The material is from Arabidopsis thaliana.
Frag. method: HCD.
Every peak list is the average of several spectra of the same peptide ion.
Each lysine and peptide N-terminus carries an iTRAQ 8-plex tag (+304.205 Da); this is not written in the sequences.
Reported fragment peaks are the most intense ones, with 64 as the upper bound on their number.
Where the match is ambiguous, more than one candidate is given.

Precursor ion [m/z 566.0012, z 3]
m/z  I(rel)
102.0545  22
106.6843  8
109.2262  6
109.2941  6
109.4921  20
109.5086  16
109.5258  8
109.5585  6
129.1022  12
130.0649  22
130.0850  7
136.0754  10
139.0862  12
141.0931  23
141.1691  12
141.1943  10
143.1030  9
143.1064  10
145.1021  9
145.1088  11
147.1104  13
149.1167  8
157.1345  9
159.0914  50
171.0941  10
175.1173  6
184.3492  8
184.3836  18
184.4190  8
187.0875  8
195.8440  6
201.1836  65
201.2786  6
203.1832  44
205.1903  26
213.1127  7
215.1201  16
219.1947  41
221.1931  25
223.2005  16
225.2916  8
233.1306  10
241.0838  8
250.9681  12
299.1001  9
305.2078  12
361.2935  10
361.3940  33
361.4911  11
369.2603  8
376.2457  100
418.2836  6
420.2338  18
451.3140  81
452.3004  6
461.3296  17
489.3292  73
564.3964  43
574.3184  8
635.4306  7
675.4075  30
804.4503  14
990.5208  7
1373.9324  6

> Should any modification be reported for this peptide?
None to report.

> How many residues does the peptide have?
It contains 10 residues.

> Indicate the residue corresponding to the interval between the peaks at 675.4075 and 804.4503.
The step is 129.0428; glutamate (E) has residue mass 129.0426 and matches it.

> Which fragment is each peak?
451.3140 y1 +K
564.3964 y2 +I
635.4306 y3 +A
376.2457 b1 +A
489.3292 b2 +I
675.4075 b3 +W
804.4503 b4 +E
461.3296 a2
102.0545 immonium E
159.0914 immonium W
305.2078 tag ion

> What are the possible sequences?
AIWEEGAAIK [confident, 99%]

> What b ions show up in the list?
b1, b2, b3 and b4.

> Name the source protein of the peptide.
5-oxoprolinase 1 (OXP1, Q9FIZ7), residues 873 to 882.